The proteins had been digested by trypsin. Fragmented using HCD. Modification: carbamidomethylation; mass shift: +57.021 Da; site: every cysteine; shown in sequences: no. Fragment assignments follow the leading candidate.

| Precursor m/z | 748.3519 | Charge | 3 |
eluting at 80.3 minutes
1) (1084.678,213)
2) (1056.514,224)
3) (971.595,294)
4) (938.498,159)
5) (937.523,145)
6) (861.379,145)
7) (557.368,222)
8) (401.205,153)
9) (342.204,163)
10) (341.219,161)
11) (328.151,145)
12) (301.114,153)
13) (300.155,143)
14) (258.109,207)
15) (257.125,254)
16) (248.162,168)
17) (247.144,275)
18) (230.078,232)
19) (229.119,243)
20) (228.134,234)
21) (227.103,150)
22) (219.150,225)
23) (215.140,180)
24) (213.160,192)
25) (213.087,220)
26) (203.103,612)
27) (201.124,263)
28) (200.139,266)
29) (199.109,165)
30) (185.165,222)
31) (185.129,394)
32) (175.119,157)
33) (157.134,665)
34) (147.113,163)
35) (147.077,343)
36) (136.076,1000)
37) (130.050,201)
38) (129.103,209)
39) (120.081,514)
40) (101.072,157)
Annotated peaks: 147.077 (y1 +Q), 861.379 (y7), 247.144 (b2 +VF), 130.050 (y1-NH3), 257.125 (y2-H2O), 258.109 (y2-NH3), 219.150 (a2), 328.151 (PET internal), 101.072 (imm Q), 120.081 (imm F), 136.076 (imm Y)
Rank 1: VFYLAGNPDIEYPETMQQQ
Confidence: tentative